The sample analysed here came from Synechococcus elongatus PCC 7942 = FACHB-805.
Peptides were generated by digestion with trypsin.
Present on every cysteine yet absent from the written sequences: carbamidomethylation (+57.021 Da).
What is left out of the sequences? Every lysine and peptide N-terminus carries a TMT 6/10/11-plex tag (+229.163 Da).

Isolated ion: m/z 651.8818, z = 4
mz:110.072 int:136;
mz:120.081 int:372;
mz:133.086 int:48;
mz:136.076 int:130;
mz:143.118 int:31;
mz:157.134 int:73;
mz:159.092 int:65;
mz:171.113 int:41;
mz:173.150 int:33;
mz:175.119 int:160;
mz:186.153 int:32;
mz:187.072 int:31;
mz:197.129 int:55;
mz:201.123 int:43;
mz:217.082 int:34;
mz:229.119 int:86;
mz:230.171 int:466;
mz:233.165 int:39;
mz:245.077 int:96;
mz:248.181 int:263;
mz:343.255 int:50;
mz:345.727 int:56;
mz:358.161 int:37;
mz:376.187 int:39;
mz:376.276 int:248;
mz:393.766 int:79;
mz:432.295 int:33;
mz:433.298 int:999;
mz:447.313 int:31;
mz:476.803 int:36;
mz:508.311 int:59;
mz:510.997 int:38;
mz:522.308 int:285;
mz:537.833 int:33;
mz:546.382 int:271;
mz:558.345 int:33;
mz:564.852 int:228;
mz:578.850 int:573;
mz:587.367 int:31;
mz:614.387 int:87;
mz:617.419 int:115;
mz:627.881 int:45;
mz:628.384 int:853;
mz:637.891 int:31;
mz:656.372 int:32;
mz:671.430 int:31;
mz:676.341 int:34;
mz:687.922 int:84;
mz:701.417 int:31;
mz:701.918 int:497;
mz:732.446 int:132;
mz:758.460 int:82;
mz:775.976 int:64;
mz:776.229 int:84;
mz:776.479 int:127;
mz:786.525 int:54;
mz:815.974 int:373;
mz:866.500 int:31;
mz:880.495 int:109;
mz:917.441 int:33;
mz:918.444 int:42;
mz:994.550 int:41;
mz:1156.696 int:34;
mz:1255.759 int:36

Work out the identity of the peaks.
376.276: y1
433.298: y2
546.382: y3
617.419: y4
732.446: y5
786.525: b3
393.766: b3 2+
522.308: b5 2+
1156.696: b6
578.850: b6 2+
1255.759: b7
628.384: b7 2+
701.918: b8 2+
758.460: b9 2+
815.974: b10 2+
880.495: b11 2+
994.550: b13 2+
143.118: internal IG-CO
171.113: internal IG
187.072: internal DA
201.123: internal ID-CO
217.082: internal DE-CO
229.119: internal ID
245.077: internal DE
358.161: internal IDE
376.187: internal FID
120.081: imm F
230.171: cleaved tag

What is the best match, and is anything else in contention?
QKAPCIVFIDELDAIGK (0.99)

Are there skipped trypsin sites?
1, C-terminal to K2.

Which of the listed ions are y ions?
y1, y2, y3, y4 and y5.

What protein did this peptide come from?
ATP-dependent zinc metalloprotease FtsH (ftsH, Q31NM5), residues 259 to 275 (not unique: other genes encoding it, 1).